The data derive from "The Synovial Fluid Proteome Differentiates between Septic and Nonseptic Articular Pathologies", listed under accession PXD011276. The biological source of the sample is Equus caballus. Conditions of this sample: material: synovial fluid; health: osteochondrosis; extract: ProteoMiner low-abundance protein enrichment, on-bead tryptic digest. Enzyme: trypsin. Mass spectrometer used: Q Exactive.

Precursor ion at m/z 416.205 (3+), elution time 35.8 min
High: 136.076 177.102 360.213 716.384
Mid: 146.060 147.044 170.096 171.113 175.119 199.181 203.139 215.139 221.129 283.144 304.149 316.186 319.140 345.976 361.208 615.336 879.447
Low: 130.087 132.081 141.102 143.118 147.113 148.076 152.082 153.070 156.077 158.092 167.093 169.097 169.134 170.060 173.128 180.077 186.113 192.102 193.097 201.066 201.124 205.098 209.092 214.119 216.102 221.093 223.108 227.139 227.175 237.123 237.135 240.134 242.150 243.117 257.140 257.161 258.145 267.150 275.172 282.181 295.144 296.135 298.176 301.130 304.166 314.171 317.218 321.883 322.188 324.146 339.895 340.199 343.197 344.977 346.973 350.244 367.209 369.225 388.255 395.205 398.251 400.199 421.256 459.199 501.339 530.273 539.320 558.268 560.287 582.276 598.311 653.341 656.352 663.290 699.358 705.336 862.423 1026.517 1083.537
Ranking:
1. YGFYTH(+57.02)VFR (confidence 90%)
PTMs: carbamidomethylation on H6
Matched intensity: 41%
Bond coverage: 8 of 8
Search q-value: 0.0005
Precursor neutral mass: 1245.593 Da
Ion assignments: y1 175.119 | y2 322.188 | y3 421.256 | y4 615.336 | y5 716.384 | y6 879.447 | y7 1026.517 | y8 1083.537 | b2 221.093 | y1-NH3 158.092 | y4-NH3 598.311 | y5-NH3 699.358 | y6-NH3 862.423 | a2 193.097 | TH(+57.02)V internal 395.205 | YTH(+57.02) internal 459.199 | YTH(+57.02)V internal 558.268 | imm(Y) 136.076